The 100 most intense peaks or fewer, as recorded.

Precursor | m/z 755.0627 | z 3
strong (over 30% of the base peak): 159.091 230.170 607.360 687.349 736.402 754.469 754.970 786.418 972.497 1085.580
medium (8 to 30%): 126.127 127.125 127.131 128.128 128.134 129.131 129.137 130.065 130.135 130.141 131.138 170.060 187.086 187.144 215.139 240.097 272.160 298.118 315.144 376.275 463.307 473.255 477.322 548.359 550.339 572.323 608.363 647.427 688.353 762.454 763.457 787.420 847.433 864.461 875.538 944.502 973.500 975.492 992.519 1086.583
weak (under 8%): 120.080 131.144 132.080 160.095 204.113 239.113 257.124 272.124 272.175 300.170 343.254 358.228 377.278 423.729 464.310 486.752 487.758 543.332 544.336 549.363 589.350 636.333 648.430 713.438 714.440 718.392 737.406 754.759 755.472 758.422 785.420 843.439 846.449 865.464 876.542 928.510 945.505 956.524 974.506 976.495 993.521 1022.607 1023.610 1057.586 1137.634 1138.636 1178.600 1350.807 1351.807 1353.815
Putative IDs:
#1 [TMT6plex]-QDVDVWLWQQEGSSK[TMT6plex] (confident)
Modified residues: a TMT 6/10/11-plex tag on the N-terminus and a TMT 6/10/11-plex tag on K15 | Monoisotopic mass: 2262.1686 Da | Mass error: -1.0 ppm | Matched intensity: 74% | Measured neutral mass: 2262.166 Da | Stretches of unproven order: none
Matched peaks: 126.127: reporter ion, 127.125: reporter ion, 127.131: reporter ion, 128.128: reporter ion, 128.134: reporter ion, 129.131: reporter ion, 129.137: reporter ion, 130.135: reporter ion, 130.141: reporter ion, 131.138: reporter ion, 131.144: reporter ion, 159.091: W immonium, 160.095: W immonium iso1, 230.170: cleaved tag, 257.124: internal-QQ, 272.175: internal-WL-CO, 300.170: internal-WL, 315.144: internal-WQ, 358.228: b1, 376.275: y1, 377.278: y1 iso1, 423.729: y6-H2O++, 463.307: y2, 464.310: y2 iso1, 473.255: b2, 487.758: y7-H2O++, 550.339: y3, 572.323: b3, 589.350: y4-H2O, 607.360: y4, 608.363: y4 iso1, 687.349: b4, 688.353: b4 iso1, 718.392: y5-H2O, 736.402: y5, 737.406: y5 iso1, 758.422: a5, 786.418: b5, 787.420: b5 iso1, 846.449: y6-H2O, 847.433: y6-NH3, 864.461: y6, 865.464: y6 iso1, 944.502: a6, 945.505: a6 iso1, 972.497: b6, 973.500: b6 iso1, 974.506: b6 iso2, 975.492: y7-NH3, 976.495: y7-NH3 iso1, 992.519: y7, 993.521: y7 iso1, 1057.586: a7, 1085.580: b7, 1086.583: b7 iso1, 1178.600: y8

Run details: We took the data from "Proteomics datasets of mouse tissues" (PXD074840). In terms of species, the sample is from Mus musculus. The sample: strain: C57BL/6N; sex: male and female mixed in TMT set. The peptides result from digestion with trypsin. Measured on Orbitrap Exploris 240 (HCD).